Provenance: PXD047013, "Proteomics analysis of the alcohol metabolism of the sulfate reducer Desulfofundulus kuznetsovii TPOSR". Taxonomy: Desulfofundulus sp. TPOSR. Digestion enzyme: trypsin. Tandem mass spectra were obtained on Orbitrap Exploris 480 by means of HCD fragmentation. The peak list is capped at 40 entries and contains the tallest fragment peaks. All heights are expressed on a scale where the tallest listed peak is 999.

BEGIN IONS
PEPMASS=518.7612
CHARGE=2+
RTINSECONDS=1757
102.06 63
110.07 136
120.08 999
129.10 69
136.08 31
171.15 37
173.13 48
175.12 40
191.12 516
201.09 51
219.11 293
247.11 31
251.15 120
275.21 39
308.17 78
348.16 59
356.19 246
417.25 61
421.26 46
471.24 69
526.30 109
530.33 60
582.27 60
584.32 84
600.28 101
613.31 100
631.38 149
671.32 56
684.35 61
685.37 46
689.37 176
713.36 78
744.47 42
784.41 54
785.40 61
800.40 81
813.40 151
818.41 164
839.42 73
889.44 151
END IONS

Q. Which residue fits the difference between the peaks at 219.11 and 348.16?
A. The gap comes to 129.05. The residue that fits is glutamate (E), residue mass 129.04.

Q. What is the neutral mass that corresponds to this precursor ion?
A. M = (m/z − 1.00728) × 2 = 1035.508 Da.

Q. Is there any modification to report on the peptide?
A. No modification to report.

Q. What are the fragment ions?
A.
120.08  immonium F
191.12  a2
219.11  b2
356.19  y3
689.37  y6
818.41  y7
889.44  y8
110.07  immonium H
251.15  int(IH)
526.30  y5
800.40  y7-H2O
308.17  int(GIH)
471.24  int(YGIH)
102.06  immonium E
348.16  b3
201.09  int(AE)
421.26  int(GIHL)
136.08  immonium Y

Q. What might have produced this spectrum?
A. FAEYGIHLS 0.99

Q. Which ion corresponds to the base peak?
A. The peak at m/z 120.08 is assigned to immonium F, which represents the immonium ion of phenylalanine.

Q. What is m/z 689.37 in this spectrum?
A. The identity of the m/z 689.37 peak is y6: the last 6 residues (YGIHLS), charge 1+.